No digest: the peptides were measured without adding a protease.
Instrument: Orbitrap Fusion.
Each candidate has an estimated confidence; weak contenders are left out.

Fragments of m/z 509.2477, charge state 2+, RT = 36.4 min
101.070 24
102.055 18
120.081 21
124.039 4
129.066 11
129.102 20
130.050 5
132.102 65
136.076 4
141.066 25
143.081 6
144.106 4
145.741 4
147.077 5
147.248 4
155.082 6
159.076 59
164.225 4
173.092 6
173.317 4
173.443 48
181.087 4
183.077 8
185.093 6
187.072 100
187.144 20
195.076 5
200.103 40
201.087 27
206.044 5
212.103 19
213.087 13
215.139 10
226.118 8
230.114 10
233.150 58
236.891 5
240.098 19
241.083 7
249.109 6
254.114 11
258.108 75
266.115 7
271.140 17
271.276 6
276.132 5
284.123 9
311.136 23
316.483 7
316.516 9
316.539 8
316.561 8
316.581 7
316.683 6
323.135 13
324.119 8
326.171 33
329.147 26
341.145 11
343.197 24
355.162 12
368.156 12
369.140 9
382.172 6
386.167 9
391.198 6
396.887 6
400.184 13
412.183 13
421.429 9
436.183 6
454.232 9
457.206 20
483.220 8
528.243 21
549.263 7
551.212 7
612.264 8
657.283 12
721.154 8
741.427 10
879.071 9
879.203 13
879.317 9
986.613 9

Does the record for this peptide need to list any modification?
Modifications to report: none.

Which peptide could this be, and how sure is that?
GEAQAAEQTI
Confidence: 0.99

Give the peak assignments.
101.070 imm Q; 102.055 imm E; 132.102 y1; 159.076 a2; 187.072 b2; 215.139 y2-H2O; 230.114 a3; 233.150 y2; 240.098 b3-H2O; 258.108 b3; 271.140 int AQA; 311.136 int EAQ-H2O; 329.147 int EAQ; 343.197 y3-H2O; 368.156 b4-H2O; 369.140 b4-NH3; 386.167 b4; 400.184 int EAQA; 457.206 b5; 528.243 b6; 657.283 b7

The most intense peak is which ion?
Identity of m/z 187.072: b2 - the first 2 residues (GE), charge 1+.